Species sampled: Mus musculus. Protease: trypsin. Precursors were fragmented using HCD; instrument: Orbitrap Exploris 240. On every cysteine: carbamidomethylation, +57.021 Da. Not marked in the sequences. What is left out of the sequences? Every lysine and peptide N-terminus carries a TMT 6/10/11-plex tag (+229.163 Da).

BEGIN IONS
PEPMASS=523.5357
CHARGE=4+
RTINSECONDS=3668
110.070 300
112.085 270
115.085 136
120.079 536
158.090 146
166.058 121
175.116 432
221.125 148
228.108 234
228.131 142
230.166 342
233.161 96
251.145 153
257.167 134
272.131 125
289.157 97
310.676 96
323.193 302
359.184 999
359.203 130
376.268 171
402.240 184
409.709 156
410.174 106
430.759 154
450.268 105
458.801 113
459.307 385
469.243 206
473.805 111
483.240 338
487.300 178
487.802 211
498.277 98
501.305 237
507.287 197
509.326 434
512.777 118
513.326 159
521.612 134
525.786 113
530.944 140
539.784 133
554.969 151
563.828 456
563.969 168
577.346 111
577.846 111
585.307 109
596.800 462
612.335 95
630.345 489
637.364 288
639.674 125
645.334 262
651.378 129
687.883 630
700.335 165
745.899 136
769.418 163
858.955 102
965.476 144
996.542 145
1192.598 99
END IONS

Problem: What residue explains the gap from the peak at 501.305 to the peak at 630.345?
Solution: Taking the difference yields 129.040, in agreement with glutamate (E), residue mass 129.043.

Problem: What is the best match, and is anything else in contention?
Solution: ERSDTFINLREVLNR
Match confidence: very strong

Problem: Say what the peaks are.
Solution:
mz,ion
359.184,b4^2
687.883,y11^2
120.079,imm F
630.345,y5
596.800,b8^2
563.828,y9^2
175.116,y1
230.166,intact tag
483.240,b6^2
637.364,y10^2
112.085,imm R-NH3
501.305,y4
507.287,y8^2
402.240,y3
563.969,b12^3
700.335,b4-NH3
769.418,y6-NH3
409.709,b5^2
158.090,y1-NH3
996.542,y8-NH3
965.476,b6
228.131,int(IN)
530.944,b11^3
539.784,b7^2
359.203,b1
272.131,y2-NH3
639.674,b14^3
585.307,b3-NH3
450.268,y7^2
1192.598,b8
498.277,b2-NH3
289.157,y2
612.335,y5-H2O